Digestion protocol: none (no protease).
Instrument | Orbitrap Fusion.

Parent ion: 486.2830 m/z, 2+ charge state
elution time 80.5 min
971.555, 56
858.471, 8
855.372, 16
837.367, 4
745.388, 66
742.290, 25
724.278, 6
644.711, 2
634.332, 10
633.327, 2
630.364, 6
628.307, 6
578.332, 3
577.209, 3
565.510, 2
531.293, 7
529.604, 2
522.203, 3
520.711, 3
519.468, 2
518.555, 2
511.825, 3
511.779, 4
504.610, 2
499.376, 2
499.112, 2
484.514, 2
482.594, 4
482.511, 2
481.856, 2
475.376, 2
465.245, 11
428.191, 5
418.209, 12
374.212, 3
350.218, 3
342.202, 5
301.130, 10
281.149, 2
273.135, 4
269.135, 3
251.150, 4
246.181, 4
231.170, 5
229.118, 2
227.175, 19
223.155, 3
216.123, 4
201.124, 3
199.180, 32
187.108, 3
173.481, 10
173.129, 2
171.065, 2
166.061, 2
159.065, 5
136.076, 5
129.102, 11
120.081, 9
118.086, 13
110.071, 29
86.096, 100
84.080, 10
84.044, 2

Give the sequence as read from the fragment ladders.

Precursor (2+) at m/z 486.2830: neutral mass 970.551 Da.

Take water plus a proton (19.018) as the start and read the y series from the C-terminus:
y1 118.086: +99.068 = V
y2 281.149: +163.063 = Y
y3 418.209: +137.060 = H
y4 531.293: +113.084 = L/I
y5 630.364: +99.071 = V
y6 745.388: +115.024 = D
y7 858.471: +113.083 = L/I
Interval from the last y ion to the full peptide (MH+): 113.09 = L/I

b ions, from the N-terminus, starting at a proton (1.007):
b2 227.175: +226.168 = perhaps L/I + L/I
b3 342.202: +115.027 = D

Record: peptide LLDVIHYV, matched; mass 970.549 Da, calculated. Caveat: nothing in these steps tells L from I.

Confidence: 0.99
Ion assignments:
y1	118.086
y2	281.149
y3	418.209
y4	531.293
y5	630.364
y6	745.388
y7	858.471
b2	227.175
b3	342.202
a2	199.180
parent	971.555
LD-CO internal	201.124
IH-CO internal	223.155
LD internal	229.118
IH internal	251.150
HY-CO internal	273.135
HY internal	301.130
VIH internal	350.218
DVIH internal	465.245
imm L/I	86.096
imm H	110.071
imm Y	136.076